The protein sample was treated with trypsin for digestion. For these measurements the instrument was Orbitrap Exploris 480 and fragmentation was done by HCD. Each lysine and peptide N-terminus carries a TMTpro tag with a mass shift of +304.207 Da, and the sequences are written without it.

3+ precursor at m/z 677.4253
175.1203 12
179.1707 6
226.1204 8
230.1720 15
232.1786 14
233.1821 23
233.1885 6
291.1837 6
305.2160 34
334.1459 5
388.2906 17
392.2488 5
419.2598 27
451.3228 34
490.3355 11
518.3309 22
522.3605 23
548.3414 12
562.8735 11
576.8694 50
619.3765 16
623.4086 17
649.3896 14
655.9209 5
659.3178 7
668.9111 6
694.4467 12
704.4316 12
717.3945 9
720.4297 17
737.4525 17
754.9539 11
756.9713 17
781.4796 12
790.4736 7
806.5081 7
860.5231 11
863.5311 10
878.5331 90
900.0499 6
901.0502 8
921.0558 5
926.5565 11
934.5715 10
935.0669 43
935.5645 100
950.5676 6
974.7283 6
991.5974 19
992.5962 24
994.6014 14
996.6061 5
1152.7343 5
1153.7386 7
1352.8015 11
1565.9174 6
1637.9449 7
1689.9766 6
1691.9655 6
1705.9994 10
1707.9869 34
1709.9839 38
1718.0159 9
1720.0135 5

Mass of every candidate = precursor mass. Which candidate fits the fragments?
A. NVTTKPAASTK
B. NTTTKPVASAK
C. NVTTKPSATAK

C

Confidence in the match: 99%
Peak assignments: [(451.3228, "y1"), (522.3605, "y2"), (623.4086, "y3"), (694.4467, "y4"), (781.4796, "y5"), (878.5331, "y6"), (655.9209, "y7^2"), (756.9713, "y9^2"), (806.5081, "y10^2"), (419.2598, "b1"), (518.3309, "b2"), (619.3765, "b3"), (720.4297, "b4"), (1152.7343, "b5"), (576.8694, "b5^2"), (668.9111, "b7^2"), (704.4316, "b8^2"), (754.9539, "b9^2"), (790.4736, "b10^2"), (860.5231, "y6-H2O"), (490.3355, "a2"), (305.2160, "intact tag"), (1153.7386, "b5+i")]